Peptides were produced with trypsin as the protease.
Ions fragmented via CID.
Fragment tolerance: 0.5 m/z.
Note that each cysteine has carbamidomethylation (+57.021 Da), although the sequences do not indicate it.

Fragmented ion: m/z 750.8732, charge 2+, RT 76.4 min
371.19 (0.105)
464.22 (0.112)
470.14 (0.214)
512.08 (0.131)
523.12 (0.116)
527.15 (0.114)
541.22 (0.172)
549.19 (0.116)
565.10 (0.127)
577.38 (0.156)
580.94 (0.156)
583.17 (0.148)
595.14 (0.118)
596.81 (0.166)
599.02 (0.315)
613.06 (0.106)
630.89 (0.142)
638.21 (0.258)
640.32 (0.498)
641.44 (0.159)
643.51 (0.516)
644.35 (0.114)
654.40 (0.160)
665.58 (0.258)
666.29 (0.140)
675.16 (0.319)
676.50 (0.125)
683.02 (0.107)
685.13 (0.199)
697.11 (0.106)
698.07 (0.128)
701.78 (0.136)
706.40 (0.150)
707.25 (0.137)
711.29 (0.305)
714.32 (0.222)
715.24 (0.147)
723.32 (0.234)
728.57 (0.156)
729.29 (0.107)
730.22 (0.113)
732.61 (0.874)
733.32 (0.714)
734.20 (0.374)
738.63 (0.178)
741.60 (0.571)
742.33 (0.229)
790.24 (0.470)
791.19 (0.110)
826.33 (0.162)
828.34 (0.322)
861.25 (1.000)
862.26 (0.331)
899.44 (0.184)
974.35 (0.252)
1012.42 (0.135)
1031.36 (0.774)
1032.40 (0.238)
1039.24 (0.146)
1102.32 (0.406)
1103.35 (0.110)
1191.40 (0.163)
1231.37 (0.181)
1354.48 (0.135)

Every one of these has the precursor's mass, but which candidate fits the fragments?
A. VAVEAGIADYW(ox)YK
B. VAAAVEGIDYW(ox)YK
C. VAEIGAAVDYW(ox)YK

Option: A; peptide: VAVEAGIADYW(ox)YK.

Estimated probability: 0.90
Annotated peaks:
861.25: y6
1031.36: y8
741.60: p-H2O^2
640.32: b7
790.24: y5
1102.32: y9
862.26: y6 13C
675.16: y4
711.29: b8
974.35: y7
1032.40: y8 13C
470.14: b5
1231.37: y10
1191.40: b11
826.33: b9
641.44: b7 13C
1354.48: b12
512.08: y3
527.15: b6
791.19: y5 13C
1103.35: y9 13C
371.19: a4